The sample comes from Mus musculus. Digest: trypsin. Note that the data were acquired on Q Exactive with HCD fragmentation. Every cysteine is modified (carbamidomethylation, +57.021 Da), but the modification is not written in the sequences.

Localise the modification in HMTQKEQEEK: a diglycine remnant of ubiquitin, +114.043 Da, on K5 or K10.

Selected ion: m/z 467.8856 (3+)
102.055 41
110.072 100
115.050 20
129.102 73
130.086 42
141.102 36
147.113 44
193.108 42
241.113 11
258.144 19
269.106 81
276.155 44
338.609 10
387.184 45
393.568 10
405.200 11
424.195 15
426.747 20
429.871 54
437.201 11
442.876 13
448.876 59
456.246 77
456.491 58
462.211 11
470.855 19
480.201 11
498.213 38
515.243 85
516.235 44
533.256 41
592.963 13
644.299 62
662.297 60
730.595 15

There is a fit between y1 at 147.113, y2 at 276.155 and y5 at 662.297 and K5, and none between y1 at 147.113, y2 at 276.155 and y5 at 662.297 and K10. The site is K5: HMTQK[GG]EQEEK.

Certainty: secure
Peak labels: imm(E) at 102.055, imm(H) at 110.072, y1-H2O at 129.102, y1-NH3 at 130.086, y1 at 147.113, a2 at 241.113, y2-H2O at 258.144, b2 at 269.106, y2 at 276.155, y3-H2O at 387.184, y3 at 405.200, prec-NH3+++ at 462.211, b4-H2O at 480.201, b4 at 498.213, y4-H2O at 515.243, y4 at 533.256, y5 at 662.297